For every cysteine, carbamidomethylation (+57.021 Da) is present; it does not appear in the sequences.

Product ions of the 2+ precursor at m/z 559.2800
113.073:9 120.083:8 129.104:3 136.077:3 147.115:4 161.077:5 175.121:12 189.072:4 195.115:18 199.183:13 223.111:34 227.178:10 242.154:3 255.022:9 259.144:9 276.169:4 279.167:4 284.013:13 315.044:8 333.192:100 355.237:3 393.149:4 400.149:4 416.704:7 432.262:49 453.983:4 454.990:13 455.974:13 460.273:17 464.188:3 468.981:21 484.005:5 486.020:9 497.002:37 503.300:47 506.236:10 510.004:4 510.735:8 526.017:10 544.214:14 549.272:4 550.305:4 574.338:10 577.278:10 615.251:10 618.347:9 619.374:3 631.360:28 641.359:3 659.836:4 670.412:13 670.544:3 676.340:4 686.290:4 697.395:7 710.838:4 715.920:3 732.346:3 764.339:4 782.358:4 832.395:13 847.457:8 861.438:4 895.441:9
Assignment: [+42.0106]-EVSEGAAVGTR 0.99
Modified residues: acetylation on the N-terminus
Formula: C45H76N14O19
Share of listed intensity explained: 36%
Bond coverage: 7 of 10
Protein match: Protocadherin-8 (PCDH8, O95206)
Species: Homo sapiens
Order not shown by the fragments: E1-E4
Identified fragments: 175.121 y1; 276.169 y2; 333.192 y3; 432.262 y4; 503.300 y5; 574.338 y6; 631.360 y7; 259.144 y2-NH3; 242.154 internal-AAV

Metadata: The sample was prepared from Homo sapiens. Fragmentation was carried out by HCD.